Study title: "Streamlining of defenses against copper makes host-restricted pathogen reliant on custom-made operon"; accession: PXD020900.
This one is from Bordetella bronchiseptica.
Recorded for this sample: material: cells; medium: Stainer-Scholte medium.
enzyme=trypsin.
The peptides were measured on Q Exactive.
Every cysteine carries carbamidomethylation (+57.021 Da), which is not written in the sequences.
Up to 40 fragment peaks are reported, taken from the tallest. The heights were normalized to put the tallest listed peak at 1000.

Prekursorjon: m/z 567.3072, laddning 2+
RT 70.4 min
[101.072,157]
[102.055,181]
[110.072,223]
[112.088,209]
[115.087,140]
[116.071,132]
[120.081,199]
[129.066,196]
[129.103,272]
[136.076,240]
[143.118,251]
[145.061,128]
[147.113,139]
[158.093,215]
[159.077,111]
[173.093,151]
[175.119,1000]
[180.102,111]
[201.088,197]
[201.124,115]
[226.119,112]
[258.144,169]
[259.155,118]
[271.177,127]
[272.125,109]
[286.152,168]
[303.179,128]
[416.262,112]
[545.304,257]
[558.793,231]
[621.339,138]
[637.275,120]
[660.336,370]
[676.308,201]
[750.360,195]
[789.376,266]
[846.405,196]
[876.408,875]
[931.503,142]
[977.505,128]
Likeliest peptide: RFENEVALR
Probability: 99%
Other candidates: n/a
PTMs: none
Theoretical neutral mass: 1132.5989 Da
Error: +0.8 ppm
Neutral mass: 1132.600 Da
Assignments:
102.055 → imm. E
112.088 → imm. R-17
120.081 → imm. F
158.093 → y1-17
175.119 → y1
271.177 → y2-17
558.793 → p-17^2+
676.308 → b5
846.405 → b7
977.505 → y8